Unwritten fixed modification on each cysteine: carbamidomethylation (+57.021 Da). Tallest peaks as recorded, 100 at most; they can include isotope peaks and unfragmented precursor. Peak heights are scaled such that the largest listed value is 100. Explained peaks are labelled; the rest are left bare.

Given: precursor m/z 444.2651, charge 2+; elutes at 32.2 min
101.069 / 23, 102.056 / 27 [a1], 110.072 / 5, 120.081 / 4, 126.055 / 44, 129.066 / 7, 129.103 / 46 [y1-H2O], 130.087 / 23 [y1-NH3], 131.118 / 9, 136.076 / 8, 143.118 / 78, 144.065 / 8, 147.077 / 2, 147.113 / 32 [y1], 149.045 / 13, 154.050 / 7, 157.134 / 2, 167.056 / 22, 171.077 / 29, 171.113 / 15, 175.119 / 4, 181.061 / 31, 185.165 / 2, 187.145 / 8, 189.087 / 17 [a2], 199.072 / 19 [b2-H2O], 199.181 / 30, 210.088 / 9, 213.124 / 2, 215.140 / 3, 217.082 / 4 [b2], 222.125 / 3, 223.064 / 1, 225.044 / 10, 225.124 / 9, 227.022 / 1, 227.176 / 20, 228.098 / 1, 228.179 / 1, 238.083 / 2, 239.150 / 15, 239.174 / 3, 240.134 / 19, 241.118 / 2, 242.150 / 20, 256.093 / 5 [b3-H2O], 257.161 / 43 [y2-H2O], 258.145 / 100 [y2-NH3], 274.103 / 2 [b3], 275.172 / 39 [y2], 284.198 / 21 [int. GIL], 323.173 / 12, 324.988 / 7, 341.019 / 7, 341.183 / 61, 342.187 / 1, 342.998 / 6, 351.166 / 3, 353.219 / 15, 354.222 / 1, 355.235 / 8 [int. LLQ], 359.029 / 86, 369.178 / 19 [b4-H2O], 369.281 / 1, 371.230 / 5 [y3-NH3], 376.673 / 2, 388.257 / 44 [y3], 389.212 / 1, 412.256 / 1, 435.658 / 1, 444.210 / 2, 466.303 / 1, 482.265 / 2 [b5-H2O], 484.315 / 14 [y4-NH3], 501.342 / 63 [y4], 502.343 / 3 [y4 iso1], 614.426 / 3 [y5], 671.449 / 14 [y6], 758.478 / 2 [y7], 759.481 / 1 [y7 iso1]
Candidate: ESGILLQK
Confidence: very high
Alternative assignments: nothing close
Formula: C39H70N10O13 | Calculated mass: 886.5124 Da | Backbone bonds with an ion: 7 of 7 | Protein: Xaa-Pro aminopeptidase (HMPREF9195_01675, A0AA87NM14) | Position in protein: 80-87 | Neutral mass: 886.516 Da

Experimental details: The sample: material: cell pellet. The proteins had been digested by trypsin. Note that the instrument was Q Exactive.